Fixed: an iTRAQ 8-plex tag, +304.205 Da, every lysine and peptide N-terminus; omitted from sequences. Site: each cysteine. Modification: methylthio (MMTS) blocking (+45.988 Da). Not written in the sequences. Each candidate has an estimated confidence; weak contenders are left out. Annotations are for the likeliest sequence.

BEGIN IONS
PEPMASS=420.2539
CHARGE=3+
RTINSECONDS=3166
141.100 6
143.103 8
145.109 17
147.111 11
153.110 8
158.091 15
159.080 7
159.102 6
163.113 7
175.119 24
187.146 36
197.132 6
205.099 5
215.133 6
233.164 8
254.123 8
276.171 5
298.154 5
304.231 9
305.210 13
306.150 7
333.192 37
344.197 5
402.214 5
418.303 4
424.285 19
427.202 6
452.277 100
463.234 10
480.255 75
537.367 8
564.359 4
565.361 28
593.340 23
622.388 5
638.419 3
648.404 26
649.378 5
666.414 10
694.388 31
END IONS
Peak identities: y1-NH3 158.09, y1 175.12, internal FG 205.10, y2 276.17, tag ion 305.21, y3 333.19, a1 424.29, b1 452.28, y4-NH3 463.23, y4 480.26, a2 537.37, b2 565.36, y5 593.34, a3 638.42, b3-H2O 648.40, b3 666.41, y6 694.39
Peptide call: FITIFGTR [high, 99%]
PTMs: only the fixed ones
Calculated mass: 1257.7388 Da
Precursor error: +0.8 ppm
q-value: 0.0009
Taxon: Homo sapiens
Neutral mass: 1257.740 Da
Residues the ladder does not order: none

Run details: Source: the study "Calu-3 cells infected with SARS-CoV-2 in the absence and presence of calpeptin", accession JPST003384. The sample was obtained from Homo sapiens. Conditions of this sample: strain: Calu-3; material: cells. Protein digestion was performed with trypsin. The instrument in this experiment was TripleTOF 5600.